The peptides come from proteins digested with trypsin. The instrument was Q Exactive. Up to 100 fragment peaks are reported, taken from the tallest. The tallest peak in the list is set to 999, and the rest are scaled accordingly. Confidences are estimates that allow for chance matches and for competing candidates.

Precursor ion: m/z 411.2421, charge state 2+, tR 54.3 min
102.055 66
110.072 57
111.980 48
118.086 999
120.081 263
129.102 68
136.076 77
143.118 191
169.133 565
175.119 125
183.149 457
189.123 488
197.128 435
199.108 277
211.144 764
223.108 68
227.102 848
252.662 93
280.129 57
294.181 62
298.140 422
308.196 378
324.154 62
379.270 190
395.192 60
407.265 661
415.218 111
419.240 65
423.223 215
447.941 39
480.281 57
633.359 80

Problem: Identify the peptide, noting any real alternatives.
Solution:
  PLPVPEAV (high)

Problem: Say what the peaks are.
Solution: 102.06 -> imm(E) | 118.09 -> y1 | 169.13 -> internal PV-CO | 183.15 -> a2 | 189.12 -> y2 | 197.13 -> internal PV | 199.11 -> internal PE-CO | 211.14 -> b2 | 227.10 -> internal PE | 280.13 -> internal PEA-H2O | 294.18 -> internal PVP | 298.14 -> internal PEA | 308.20 -> b3 | 379.27 -> a4 | 407.27 -> b4 | 415.22 -> y4 | 423.22 -> internal PVPE | 633.36 -> b6

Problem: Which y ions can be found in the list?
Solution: y1, y2 and y4.